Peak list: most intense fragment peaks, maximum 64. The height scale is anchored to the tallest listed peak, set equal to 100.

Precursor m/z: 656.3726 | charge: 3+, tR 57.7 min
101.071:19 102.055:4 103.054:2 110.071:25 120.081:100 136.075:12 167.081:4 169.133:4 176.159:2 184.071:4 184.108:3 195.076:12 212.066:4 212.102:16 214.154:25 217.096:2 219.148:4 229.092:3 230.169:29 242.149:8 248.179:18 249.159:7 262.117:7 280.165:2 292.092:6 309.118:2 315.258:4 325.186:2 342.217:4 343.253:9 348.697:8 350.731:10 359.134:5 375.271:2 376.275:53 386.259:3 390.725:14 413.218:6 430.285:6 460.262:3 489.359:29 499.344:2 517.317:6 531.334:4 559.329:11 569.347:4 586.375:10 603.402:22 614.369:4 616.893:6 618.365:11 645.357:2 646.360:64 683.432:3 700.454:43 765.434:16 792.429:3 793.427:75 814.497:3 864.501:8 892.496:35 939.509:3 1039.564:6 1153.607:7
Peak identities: 102.055: imm. E | 120.081: imm. F | 184.108: int(NP-CO) | 212.102: int(NP) | 229.092: int(NN) | 230.169: cleaved tag | 262.117: int(FN) | 315.258: a1 | 325.186: int(PNI) | 342.217: y4-NH3++ | 343.253: b1 | 350.731: y4++ | 376.275: y1 | 430.285: b2 | 489.359: y2 | 517.317: b3 | 586.375: y3-NH3 | 603.402: y3 | 618.365: a4 | 646.360: b4 | 683.432: y4-NH3 | 700.454: y4 | 765.434: a5 | 793.427: b5 | 814.497: y5 | 864.501: a6 | 892.496: b6 | 1039.564: b7 | 1153.607: b8
Best candidate: [+229.1629]-LSSEFVFNNPNIK[+229.1629]
Certainty: 99%
Alternatives: none
PTMs: a TMT 6/10/11-plex tag on the N-terminus and a TMT 6/10/11-plex tag on K13; Chemical formula: C85[13C]8H145N19[15N]2O25; Intensity explained: 71%; Bonds covered: 12 of 12; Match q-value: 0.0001; Protein: Iron-sulfur cluster assembly 1 homolog, mitochondrial (ISCA1, Q9BUE6); Location: 106-118; Neutral mass: 1966.096 Da; Order taken from the database: none

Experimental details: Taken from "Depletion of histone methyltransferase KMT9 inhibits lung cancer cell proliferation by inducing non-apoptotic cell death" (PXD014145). Origin (species): Homo sapiens. Experimental condition: strain: A549; material: cells; time: 3 days after transfection; medium: DMEM with 10% fetal calf serum; mixed conditions: siControl and siKMT9alpha knock-down, 4 replicates each. The digesting enzyme was trypsin. Acquired on Q Exactive with HCD.